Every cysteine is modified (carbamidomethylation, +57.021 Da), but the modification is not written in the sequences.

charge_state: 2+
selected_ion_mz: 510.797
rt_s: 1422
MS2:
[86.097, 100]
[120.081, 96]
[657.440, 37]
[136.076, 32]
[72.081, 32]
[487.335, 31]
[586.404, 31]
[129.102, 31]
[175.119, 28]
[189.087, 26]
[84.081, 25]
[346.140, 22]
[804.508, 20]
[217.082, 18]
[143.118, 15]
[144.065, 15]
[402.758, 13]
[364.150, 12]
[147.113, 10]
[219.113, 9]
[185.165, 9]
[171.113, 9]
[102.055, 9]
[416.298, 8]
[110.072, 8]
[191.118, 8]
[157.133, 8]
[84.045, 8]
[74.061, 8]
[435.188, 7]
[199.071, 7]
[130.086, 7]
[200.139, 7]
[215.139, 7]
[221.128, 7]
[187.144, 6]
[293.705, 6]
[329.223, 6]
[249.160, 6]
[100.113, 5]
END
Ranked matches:
1) DTFAVALKR: 99%
Monoisotopic mass: 1019.5764 Da | Intensity explained: 77% | Backbone bonds with an ion: 6 of 8 | Species: Acetivibrio thermocellus | Order not shown by the fragments: D1-T2, L7-K8
Assigned peaks: 175.119: y1 | 416.298: y3 | 487.335: y4 | 586.404: y5 | 293.705: y5²⁺ | 657.440: y6 | 329.223: y6²⁺ | 804.508: y7 | 402.758: y7²⁺ | 217.082: b2 | 364.150: b3 | 435.188: b4 | 199.071: b2-H2O | 346.140: b3-H2O | 189.087: a2 | 143.118: AV-CO internal | 171.113: AV internal | 191.118: FA-CO internal | 219.113: FA internal | 72.081: imm V | 74.061: imm T | 84.081: imm K-NH3 | 86.097: imm L/I | 120.081: imm F

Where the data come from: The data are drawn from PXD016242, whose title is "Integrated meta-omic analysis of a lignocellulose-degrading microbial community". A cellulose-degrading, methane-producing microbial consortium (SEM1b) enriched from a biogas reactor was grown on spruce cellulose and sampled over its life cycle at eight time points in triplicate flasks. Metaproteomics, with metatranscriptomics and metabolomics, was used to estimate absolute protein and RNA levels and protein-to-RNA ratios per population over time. Sample details: organism: SEM1b microbial consortium (Ruminiclostridium thermocellum, Coprothermobacter proteolyticus, Methanothermobacter thermautotrophicus and others); material: cells from culture; medium: spruce cellulose medium; time: 23 h. The sample was digested using trypsin. Which instrument and fragmentation? Q Exactive and HCD.